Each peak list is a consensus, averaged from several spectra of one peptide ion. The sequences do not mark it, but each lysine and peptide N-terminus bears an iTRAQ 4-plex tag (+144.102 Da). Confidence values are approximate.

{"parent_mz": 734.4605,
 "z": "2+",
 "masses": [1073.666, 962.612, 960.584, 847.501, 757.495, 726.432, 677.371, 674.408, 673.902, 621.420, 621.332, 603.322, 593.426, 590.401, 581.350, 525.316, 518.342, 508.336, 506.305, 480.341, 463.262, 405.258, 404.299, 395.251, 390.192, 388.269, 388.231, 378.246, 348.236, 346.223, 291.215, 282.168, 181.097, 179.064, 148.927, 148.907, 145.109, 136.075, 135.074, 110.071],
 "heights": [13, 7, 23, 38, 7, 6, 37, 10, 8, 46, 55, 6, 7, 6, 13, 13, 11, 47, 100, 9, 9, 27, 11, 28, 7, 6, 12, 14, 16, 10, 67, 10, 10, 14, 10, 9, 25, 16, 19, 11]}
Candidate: HLLLLLDTNK (confidence 99%)
Molecular formula: C62[13C]6H118N16[15N]2O17; Calculated monoisotopic mass: 1466.9064 Da; Intensity explained: 67%; Bond coverage: 8 of 9
Peaks accounted for: imm(H) 110.071, whole tag 145.109, b1 282.168, y1 291.215, y2-NH3 388.231, b2 395.251, y2 405.258, a3 480.341, y3 506.305, b3 508.336, a4 593.426, y4-H2O 603.322, y4 621.332, b4 621.420, y6 847.501, y7 960.584, b7 962.612, y8 1073.666

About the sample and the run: Sample species: Plasmodium falciparum. MS/MS fragmentation: HCD.